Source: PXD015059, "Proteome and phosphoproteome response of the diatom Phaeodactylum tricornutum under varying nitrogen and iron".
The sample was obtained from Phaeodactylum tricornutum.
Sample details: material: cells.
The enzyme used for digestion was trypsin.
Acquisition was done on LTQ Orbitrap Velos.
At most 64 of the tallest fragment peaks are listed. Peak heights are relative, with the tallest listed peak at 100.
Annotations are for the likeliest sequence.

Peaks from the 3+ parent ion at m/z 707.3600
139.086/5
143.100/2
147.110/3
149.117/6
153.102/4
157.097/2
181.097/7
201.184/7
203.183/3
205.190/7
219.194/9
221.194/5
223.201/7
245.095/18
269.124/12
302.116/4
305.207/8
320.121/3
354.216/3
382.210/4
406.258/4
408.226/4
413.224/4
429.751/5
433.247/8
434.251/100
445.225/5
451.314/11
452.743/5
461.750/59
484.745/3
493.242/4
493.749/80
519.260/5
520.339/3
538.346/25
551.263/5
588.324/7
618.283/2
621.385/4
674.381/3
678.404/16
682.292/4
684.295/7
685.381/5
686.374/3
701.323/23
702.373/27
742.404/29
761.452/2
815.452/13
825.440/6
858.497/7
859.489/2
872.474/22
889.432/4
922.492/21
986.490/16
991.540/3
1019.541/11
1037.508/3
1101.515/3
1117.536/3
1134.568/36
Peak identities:
- y1, 451.314
- y2, 538.346
- y3, 685.381
- y4, 742.404
- y5, 889.432
- y5 2+, 445.225
- y6, 986.490
- y6 2+, 493.749
- y7, 1101.515
- y7 2+, 551.263
- b1, 434.251
- b3, 588.324
- b4, 702.373
- b5, 815.452
- b6, 872.474
- b7, 1019.541
- b8, 1134.568
- y2-H2O, 520.339
- y3-CH4SO, 621.385
- y4-CH4SO, 678.404
- y5-CH4SO, 825.440
- y5-CH4SO 2+, 413.224
- y6-CH4SO, 922.492
- y6-CH4SO 2+, 461.750
- y6-H2O 2+, 484.745
- y7-CH4SO 2+, 519.260
- b8-NH3, 1117.536
- a1, 406.258
- a7, 991.540
- internal PM(+15.99), 245.095
- internal PGN, 269.124
- internal PM(+15.99)G, 302.116
- internal GFD, 320.121
Interpretation: (+304.21)-EPGNLGFDPM(+15.99)GM(+15.99)SK(+304.21) (near certain)
Modified residues: an iTRAQ 8-plex tag on the N-terminus, oxidation on M10, oxidation on M12 and an iTRAQ 8-plex tag on K14 | Formula: C77[13C]14H146N22[15N]2O29S2 | Matched intensity: 78% | Backbone bonds with an ion: 12 of 13 | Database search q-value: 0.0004 | From protein: Uncharacterized protein (PTTT1_LOCUS46718, A0A8J9TLJ4) | Protein positions: 126-139 | Organism: Phaeodactylum tricornutum | Neutral mass: 2119.058 Da | Stretches of unproven order: P2-G3